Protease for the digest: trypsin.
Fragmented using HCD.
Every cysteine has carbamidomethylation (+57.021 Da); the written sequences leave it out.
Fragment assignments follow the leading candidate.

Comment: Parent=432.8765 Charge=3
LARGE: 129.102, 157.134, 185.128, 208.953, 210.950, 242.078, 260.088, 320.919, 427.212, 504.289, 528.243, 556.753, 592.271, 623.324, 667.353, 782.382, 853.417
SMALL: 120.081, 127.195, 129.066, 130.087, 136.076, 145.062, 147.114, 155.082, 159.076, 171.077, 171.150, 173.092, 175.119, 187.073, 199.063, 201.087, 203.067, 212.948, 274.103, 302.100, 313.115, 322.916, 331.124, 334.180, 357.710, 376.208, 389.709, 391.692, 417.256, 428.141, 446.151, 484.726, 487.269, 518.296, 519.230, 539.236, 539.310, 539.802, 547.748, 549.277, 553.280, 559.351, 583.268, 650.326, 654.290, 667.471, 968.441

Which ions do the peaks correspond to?
129.066 -> int(AG) | 129.102 -> y1-H2O | 130.087 -> y1-NH3 | 136.076 -> immonium Y | 145.062 -> int(GS) | 147.114 -> y1 | 157.134 -> a2 | 159.076 -> int(DA-CO) | 185.128 -> b2 | 187.073 -> int(DA) | 203.067 -> int(SD) | 242.078 -> int(GSD-H2O) | 260.088 -> int(GSD) | 274.103 -> int(SDA) | 302.100 -> int(DAD) | 331.124 -> int(AGSD) | 334.180 -> y5 2+ | 391.692 -> y6 2+ | 417.256 -> y3 | 427.212 -> y7 2+ | 484.726 -> y8 2+ | 504.289 -> y4 | 528.243 -> y9 2+ | 547.748 -> y10-H2O 2+ | 556.753 -> y10 2+ | 583.268 -> y11-H2O 2+ | 592.271 -> y11 2+ | 650.326 -> y5-NH3 | 667.353 -> y5 | 782.382 -> y6 | 853.417 -> y7 | 968.441 -> y8

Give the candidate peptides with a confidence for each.
LAGSDADYSNRK (0.99)

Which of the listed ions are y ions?
y1, y3, y4, y5, y6, y7, y8, y9, y10 and y11.

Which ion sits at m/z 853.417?
m/z 853.417 is assigned as y7, that is, the last 7 residues (ADYSNRK), charge 1+.

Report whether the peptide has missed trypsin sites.
1, located after R11.

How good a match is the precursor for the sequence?
Calculated m/z 432.8775 implies an error of -2.3 ppm.